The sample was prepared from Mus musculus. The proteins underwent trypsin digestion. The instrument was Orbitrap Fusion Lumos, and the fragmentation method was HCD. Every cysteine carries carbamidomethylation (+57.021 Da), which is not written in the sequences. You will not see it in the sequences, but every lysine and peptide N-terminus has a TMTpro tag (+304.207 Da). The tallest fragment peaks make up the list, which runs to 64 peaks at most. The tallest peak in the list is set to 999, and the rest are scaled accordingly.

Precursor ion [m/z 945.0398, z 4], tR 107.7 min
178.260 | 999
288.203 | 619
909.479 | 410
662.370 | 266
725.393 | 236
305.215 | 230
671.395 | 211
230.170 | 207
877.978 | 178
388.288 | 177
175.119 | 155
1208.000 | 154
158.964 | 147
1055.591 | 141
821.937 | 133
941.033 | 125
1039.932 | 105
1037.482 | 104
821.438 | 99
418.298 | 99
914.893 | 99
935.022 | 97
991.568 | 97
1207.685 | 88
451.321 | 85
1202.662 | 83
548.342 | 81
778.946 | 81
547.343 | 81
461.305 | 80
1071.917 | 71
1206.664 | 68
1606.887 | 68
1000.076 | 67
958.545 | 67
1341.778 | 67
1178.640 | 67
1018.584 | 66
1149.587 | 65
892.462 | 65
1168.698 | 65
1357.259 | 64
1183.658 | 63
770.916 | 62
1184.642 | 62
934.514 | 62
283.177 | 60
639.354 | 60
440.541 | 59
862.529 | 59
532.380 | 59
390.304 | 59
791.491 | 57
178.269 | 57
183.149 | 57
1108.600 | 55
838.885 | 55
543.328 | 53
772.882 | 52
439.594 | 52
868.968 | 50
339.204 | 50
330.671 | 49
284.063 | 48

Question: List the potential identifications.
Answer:
1) IEN(+0.98)MEDKATLILQIVDKPSPPQDIR (99%)

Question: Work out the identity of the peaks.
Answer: y1 175.119, y2 288.203, cleaved tag 305.215, a1 390.304, b1 418.298, b2 547.343, b3 662.370, y9^2 671.395, y6 725.393, b8^2 770.916, b9^2 821.438, b9^2+i 821.937, b10-18^2 868.968, b10^2 877.978, y8-17 892.462, y8 909.479, b11^2 934.514, b11^2+i 935.022, b6 1037.482, y9 1341.778, y23-18^2 1606.887

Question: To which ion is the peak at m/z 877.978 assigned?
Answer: That's b10^2 at m/z 877.978, in other words the first 10 residues (IENMEDKATL), charge 2+.